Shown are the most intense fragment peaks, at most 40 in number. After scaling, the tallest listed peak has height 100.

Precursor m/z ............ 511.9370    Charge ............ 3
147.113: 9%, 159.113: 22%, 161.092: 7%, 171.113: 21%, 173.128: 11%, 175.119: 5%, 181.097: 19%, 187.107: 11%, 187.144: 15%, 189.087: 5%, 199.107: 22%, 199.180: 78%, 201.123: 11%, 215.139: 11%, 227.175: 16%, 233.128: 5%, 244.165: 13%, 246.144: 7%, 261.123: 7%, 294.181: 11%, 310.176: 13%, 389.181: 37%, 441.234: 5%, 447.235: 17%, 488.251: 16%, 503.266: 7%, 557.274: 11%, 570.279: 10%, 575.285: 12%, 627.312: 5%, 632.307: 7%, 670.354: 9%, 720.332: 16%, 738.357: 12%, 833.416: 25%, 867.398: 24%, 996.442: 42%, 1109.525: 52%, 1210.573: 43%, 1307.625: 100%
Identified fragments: 147.113 -> y1; 310.176 -> y2; 447.235 -> y3; 738.357 -> y5; 867.398 -> y6; 996.442 -> y7; 1109.525 -> y8; 1210.573 -> y9; 1307.625 -> y10; 227.175 -> b2; 199.180 -> a2; 171.113 -> internal-PT-28; 181.097 -> internal-PT-18; 187.144 -> internal-TL-28; 199.107 -> internal-PT; 215.139 -> internal-TL; 441.234 -> internal-PTLE; 570.279 -> internal-PTLEE
Matches:
  IIPTLEEYQHYK - 0.99
Molecular formula: C72H108N16O21
Intensity explained: 66%
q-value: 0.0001
Order taken from the database: Y8-Q9

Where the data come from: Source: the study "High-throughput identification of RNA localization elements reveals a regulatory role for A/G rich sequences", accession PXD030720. The biological source of the sample is Mus musculus. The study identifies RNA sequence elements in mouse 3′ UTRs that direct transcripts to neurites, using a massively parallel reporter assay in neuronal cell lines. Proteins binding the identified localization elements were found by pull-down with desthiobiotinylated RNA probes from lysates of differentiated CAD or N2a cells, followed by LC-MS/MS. Recorded for this sample: material: RNA pull-down eluate from differentiated neuronal cell lysate; extract: desthiobiotinylated RNA affinity purification. Enzyme: trypsin. Instrument | Q Exactive HF. Fragments with a clear isotope pattern were recalculated as singly charged ions.